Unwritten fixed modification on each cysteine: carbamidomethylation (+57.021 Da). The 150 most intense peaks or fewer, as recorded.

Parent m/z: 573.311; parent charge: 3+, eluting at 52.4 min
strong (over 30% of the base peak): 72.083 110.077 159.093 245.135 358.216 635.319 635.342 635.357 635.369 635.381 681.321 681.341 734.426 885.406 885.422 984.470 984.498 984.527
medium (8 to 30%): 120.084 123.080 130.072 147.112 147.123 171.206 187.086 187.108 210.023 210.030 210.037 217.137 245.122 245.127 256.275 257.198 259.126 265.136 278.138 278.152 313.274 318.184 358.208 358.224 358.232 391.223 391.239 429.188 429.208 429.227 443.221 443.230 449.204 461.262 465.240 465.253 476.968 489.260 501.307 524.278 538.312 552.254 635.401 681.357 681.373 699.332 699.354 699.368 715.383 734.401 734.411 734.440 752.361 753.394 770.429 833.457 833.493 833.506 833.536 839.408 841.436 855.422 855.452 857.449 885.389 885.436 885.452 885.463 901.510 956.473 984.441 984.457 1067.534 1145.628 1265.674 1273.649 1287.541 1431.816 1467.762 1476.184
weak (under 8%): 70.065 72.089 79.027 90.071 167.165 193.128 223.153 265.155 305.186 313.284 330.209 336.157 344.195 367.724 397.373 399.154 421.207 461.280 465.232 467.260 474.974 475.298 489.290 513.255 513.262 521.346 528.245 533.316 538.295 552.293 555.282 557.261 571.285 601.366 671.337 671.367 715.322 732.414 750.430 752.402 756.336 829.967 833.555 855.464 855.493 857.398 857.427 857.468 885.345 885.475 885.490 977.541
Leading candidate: DVIHSFWVVPFLMK [99%]
Calculated mass: 1716.9062 Da; Matched intensity: 23%; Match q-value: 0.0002; Neutral mass: 1716.911 Da
Annotated peaks: 635.357 is y5, 984.498 is b8, 72.083 is imm(V), 885.422 is b7, 159.093 is imm(W), 734.426 is y6, 681.341 is b6-18, 187.108 is a2, 318.184 is y5^2, 465.240 is b4, 443.221 is b7^2, 391.239 is y3, 699.354 is b6, 833.493 is y7, 538.312 is y4, 278.152 is y2, 147.112 is y1, 752.402 is y12^2, 367.724 is y6^2, 344.195 is internal-VPF, 857.427 is a7, 70.065 is imm(P)

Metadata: The biological source of the sample is Streptomyces globisporus. Sample conditions: material: mycelium; setting: rhizosphere isolate of wild medicinal plants; medium: ISP-4 broth; time: 3 days growth; extract: intracellular proteins, tryptic digest. The enzyme used for digestion was trypsin. The experiment used TripleTOF 5600 as its mass spectrometer.